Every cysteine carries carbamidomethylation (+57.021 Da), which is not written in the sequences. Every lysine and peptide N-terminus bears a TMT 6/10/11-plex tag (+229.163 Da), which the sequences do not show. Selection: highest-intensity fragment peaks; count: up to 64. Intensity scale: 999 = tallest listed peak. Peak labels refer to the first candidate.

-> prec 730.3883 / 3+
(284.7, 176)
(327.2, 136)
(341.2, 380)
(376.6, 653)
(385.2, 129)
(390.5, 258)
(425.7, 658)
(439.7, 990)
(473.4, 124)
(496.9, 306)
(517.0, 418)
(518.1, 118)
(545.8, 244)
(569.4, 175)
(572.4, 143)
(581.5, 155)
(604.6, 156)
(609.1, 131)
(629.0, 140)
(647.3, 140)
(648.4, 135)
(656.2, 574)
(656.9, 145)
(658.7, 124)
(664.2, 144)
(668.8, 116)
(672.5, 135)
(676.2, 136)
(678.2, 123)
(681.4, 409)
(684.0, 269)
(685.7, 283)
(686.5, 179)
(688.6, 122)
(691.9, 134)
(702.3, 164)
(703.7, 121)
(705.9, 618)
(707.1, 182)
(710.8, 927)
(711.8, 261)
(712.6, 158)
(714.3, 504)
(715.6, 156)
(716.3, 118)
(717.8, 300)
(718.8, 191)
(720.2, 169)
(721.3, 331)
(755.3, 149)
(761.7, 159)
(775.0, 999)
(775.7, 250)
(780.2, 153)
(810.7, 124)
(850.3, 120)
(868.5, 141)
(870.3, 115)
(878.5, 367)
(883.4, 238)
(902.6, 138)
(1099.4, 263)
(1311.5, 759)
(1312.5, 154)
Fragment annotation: 284.7: b3-H3PO4^2+; 341.2: b4-H3PO4^2+; 385.2: y3; 439.7: b5^2+ or b6-H3PO4^2+; 496.9: b7-H3PO4^2+; 545.8: b7^2+; 569.4: y5; 656.2: y12^2+; 668.8: b10-H3PO4^2+; 681.4: b4-H3PO4 or y6-NH3; 705.9: y13^2+; 717.8: b10^2+; 755.3: y7; 810.7: b12^2+; 878.5: b5; 883.4: y8; 902.6: y16^2+; 1099.4: y10; 1311.5: y12; 1312.5: y12 isotope
First choice: RLS[+79.9663]LVPDSEQGEAILPR
How sure: 99%
Modified residues: phosphorylation on S3
From protein: Cystic fibrosis transmembrane conductance regulator (CFTR, P13569)
Protein positions: 735-751
Species: Homo sapiens
Neutral mass: 2188.143 Da
Residues the ladder does not order: L2-L4, P6-D7, S8-E9, G11-E12, A13-I14, L15-R17

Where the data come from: This sample is of Homo sapiens origin. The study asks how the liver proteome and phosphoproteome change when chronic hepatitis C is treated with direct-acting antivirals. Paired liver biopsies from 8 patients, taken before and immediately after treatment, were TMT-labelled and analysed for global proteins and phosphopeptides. Experimental condition: material: liver biopsy; clinical group: chronic hepatitis C virus infection; treatment: before and after direct-acting antiviral therapy mixed in TMT plex. Instrument: Orbitrap Fusion. Fragment tolerance: 0.5 m/z.